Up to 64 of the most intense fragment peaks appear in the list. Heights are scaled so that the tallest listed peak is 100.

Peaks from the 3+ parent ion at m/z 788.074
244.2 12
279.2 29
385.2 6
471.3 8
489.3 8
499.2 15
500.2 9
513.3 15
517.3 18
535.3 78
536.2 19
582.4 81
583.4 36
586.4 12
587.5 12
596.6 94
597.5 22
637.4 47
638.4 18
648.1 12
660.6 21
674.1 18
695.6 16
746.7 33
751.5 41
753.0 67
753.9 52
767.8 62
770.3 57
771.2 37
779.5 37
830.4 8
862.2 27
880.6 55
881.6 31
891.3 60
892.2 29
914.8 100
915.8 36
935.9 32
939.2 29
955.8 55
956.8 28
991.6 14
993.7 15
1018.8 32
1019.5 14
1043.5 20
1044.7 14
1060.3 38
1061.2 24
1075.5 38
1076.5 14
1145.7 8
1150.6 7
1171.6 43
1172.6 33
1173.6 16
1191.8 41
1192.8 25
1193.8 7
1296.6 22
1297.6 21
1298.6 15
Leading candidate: [Formyl]-SM[Oxidation]SGQPPTNVQPTIGQLPQLPK [less likely, 20%] / SM[Oxidation]S[Formyl]GQPPTNVQPTIGQLPQLPK [less likely, 10%] / S[Formyl]M[Oxidation]SGQPPTNVQPTIGQLPQLPK [less likely, 10%] / something unlisted [about even, 60%]
Localization is not certain.
Measured neutral mass: 2361.200 Da
Fragment matches for the first candidate:
ion	m/z
y(17) 2+	914.8
y(11) 2+	596.6
y(5)	582.4
b(5)	535.3
b(17) 2+	891.3
b(15) 2+	770.3
y(8)	880.6
b(11)	1171.6
y(11)	1191.8
b(20) 2+	1060.3
y(5) iso1	583.4
b(11) iso1	1172.6
y(8) iso1	881.6
y(11) iso1	1192.8
y(12) 2+	660.6
b(10)	1043.5
b(5) iso1	536.2
b(5)-H2O	517.3
y(6)	695.6
y(9)	993.7
b(10) iso1	1044.7
y(11)-H2O 2+	587.5
b(11) 2+	586.4
y(2)	244.2
b(8)	830.4

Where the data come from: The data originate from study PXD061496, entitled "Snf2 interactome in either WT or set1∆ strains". Sampled organism(s): Saccharomyces cerevisiae. Sample details: material: Snf2-GFP affinity purification; extract: GFP nanobody pull-down, in-gel trypsin digest. Proteins were subjected to digestion with trypsin. Instrument used: Orbitrap Fusion. Low-resolution MS/MS; allow 0.5 m/z on fragment masses.